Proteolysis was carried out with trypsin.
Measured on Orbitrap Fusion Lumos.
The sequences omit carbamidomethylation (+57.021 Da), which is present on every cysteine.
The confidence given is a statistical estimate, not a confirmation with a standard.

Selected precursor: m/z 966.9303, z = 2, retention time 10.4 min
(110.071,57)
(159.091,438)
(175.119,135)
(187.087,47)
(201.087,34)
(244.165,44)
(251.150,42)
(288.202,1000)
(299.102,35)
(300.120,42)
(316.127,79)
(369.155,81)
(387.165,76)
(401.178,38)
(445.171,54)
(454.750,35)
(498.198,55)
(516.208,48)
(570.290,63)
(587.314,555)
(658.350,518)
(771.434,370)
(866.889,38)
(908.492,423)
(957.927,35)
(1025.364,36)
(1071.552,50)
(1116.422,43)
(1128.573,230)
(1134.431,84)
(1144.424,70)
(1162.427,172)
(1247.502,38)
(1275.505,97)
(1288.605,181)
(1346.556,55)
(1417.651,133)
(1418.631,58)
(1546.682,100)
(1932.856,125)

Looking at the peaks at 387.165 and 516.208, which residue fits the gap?
Observed 129.043, residue mass 129.043, matched to glutamate (E).

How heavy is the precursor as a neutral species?
1931.846 Da, i.e. (m/z − 1.00728) × 2.

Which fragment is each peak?
- y1, 175.119
- y2, 288.202
- y5, 587.314
- y6, 658.350
- y7, 771.434
- y8, 908.492
- y8^2, 454.750
- y9, 1071.552
- y10, 1128.573
- y11, 1288.605
- y12, 1417.651
- y13, 1546.682
- y14^2, 866.889
- b2, 201.087
- b3, 387.165
- b4, 516.208
- b8, 1025.364
- b9, 1162.427
- b10, 1275.505
- y5-NH3, 570.290
- b3-H2O, 369.155
- b4-H2O, 498.198
- a9, 1134.431
- prec-H2O^2, 957.927
- prec, 1932.856
- int. HL, 251.150
- int. PSD, 300.120
- int. WE, 316.127
- int. WEE, 445.171
- immonium H, 110.071
- immonium W, 159.091

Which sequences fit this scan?
EAWEECGYHLAPSDLR
Conf.: 99%
Also possible: none

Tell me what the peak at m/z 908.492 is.
That's y8 at m/z 908.492, in other words the last 8 residues (HLAPSDLR), charge 1+.